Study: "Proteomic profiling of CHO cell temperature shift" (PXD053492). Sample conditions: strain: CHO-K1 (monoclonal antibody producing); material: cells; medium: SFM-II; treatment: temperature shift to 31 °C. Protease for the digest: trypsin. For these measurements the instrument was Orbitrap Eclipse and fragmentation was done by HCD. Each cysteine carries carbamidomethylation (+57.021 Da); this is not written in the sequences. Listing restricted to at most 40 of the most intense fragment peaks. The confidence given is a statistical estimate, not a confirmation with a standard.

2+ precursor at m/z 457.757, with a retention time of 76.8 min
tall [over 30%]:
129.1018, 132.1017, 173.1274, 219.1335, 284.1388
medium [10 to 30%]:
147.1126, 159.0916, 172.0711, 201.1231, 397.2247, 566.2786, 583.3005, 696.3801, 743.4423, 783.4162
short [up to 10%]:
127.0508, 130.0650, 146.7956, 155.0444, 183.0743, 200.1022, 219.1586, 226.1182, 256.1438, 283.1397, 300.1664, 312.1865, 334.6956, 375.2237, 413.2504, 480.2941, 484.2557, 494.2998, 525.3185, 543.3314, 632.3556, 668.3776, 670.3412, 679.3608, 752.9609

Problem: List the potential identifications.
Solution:
1) GNKPWISL, 99%

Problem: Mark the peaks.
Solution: y1 132.1017, y2 219.1335, y6 743.4423, b2 172.0711, b3 300.1664, b5 583.3005, b6 696.3801, b7 783.4162, y2-H2O 201.1231, b2-NH3 155.0444, b3-NH3 283.1397, b5-NH3 566.2786, b6-NH3 679.3608, int PW-CO 256.1438, int PW 284.1388, int PWI 397.2247, int PWIS 484.2557, int KPWI 525.3185, Imm-W 159.0916